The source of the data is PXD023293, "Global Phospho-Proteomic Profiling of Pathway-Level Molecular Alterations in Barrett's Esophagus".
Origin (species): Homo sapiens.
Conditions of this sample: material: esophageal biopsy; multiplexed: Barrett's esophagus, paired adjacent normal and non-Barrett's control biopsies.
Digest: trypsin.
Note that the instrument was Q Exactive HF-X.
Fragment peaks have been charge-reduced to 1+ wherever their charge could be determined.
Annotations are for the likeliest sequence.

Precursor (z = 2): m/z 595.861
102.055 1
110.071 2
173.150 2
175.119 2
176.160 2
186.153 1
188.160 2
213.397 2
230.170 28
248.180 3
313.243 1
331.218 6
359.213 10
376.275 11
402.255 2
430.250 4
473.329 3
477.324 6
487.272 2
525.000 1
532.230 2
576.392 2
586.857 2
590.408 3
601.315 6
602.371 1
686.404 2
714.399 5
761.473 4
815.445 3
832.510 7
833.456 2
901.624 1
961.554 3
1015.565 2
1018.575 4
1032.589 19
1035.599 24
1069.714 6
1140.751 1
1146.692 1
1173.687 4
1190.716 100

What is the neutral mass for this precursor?
In daltons, 1189.707, from (m/z − 1.00728) × 2.

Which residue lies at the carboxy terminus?
The residue is lysine (K).

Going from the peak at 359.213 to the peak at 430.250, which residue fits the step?
Peak-to-peak difference 71.037; matches alanine (A), residue mass 71.037.

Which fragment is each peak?
376.28: y1 +K[TMT6plex] | 477.32: y2 +T | 590.41: y3 +L | 761.47: y5 +GN | 832.51: y6 +A | 359.21: b1 +[TMT6plex]-E | 430.25: b2 +A | 487.27: b3 +G | 601.32: b4 +N | 714.40: b5 +L | 815.45: b6 +T | 331.22: a1 | 402.26: a2 | 686.40: a5 | 586.86: precursor-H2O 2+ | 1190.72: precursor | 102.06: imm(E) | 230.17: intact tag

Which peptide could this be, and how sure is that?
[TMT6plex]-EAGNLTK[TMT6plex] (99%)

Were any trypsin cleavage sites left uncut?
Missed cleavages: none.